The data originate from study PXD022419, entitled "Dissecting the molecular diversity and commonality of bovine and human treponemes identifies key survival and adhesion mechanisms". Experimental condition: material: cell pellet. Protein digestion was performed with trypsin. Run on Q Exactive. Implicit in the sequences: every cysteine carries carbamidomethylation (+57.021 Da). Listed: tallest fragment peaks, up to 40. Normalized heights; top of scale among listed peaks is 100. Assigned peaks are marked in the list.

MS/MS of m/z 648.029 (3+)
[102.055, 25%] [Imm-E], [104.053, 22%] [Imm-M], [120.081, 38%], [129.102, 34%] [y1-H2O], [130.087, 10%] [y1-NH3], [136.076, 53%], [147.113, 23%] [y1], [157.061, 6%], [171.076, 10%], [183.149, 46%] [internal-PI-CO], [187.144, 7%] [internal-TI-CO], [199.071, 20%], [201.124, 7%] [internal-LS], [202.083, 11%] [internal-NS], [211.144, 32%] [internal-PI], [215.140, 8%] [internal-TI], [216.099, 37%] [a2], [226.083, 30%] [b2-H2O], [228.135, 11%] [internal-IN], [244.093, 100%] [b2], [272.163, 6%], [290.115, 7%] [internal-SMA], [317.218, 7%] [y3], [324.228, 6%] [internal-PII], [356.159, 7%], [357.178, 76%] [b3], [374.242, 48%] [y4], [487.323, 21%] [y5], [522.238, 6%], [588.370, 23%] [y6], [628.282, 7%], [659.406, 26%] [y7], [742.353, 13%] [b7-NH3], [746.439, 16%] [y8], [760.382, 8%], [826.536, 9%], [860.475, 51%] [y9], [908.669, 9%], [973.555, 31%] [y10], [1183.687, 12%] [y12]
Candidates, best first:
#1 NEILSMAPIINSATIGAVK (secure)
Share of listed intensity explained: 80% | Stretches of unproven order: N1-E2, L4-A7, P8-I9, A17-V18